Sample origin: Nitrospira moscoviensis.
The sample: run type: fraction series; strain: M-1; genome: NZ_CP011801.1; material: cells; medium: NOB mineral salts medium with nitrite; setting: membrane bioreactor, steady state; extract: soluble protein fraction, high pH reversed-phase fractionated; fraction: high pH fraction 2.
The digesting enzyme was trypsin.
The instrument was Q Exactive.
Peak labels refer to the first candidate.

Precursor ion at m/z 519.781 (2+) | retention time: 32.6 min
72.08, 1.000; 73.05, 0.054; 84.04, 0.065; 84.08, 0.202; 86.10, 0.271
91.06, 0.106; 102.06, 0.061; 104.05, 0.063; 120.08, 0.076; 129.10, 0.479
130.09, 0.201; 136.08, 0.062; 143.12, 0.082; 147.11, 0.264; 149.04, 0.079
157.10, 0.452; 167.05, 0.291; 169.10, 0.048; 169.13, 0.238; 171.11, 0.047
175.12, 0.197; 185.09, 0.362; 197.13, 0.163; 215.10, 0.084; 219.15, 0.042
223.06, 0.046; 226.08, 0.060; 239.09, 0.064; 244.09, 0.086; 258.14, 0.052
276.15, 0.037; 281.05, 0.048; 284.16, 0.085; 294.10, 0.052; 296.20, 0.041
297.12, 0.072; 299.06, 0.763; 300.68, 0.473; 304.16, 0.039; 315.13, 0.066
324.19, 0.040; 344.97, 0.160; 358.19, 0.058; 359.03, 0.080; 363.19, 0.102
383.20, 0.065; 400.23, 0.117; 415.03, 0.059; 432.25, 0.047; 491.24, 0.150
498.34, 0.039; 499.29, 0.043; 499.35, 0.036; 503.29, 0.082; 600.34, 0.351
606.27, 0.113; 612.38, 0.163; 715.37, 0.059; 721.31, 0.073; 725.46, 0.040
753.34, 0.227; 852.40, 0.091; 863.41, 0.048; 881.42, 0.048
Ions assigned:
175.12	y1
304.16	y2
432.25	y3
503.29	y4
600.34	y5
300.68	y5^2
715.37	y6
358.19	y6^2
324.19	b3
84.04	a1
197.13	a2
296.20	a3
72.08	imm(V)
84.08	imm(K-NH3)
86.10	imm(L/I)
102.06	imm(E)
Candidates:
#1 (pyro)-QLVDPAKER	very strong
Modified residues: cyclisation to pyroglutamate on the N-terminus | Cleavages seen: 6 of 8 | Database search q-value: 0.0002 | Taxon: Nitrospira moscoviensis | Order not shown by the fragments: Q1-V3
Looks chimeric with: ENAILVPQR (2+, m/z 520.30): b2 244.09, b3 315.13, y3 400.23, y4 499.29, y5 612.38, y6 725.46